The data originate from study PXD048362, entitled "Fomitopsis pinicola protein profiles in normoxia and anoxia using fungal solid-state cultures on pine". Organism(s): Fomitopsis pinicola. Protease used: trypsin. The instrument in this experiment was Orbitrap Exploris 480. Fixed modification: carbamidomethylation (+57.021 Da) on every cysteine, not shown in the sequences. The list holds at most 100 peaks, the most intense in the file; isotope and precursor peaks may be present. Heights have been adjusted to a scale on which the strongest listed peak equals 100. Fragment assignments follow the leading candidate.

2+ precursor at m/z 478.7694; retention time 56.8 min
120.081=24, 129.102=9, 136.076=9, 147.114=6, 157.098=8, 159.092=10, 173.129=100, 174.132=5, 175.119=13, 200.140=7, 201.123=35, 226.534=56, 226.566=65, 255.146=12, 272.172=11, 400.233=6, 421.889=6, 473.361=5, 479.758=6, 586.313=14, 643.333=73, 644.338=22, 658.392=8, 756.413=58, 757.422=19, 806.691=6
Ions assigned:
a2: 173.13
y5: 643.33
y6: 756.41
b2: 201.12
y5 M+1: 644.34
y6 M+1: 757.42
y4: 586.31
y1: 175.12
y2-NH3: 255.15
y2: 272.17
Imm-W: 159.09
y3: 400.23
a2 M+1: 174.13
Plausible peptides:
#1 SLLGWQPR	0.99
Molecular formula: C44H69N13O11
Calculated mass: 955.5240 Da
Explained intensity: 64%
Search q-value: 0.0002
Measured neutral mass: 955.524 Da
Residues the ladder does not order: S1-L2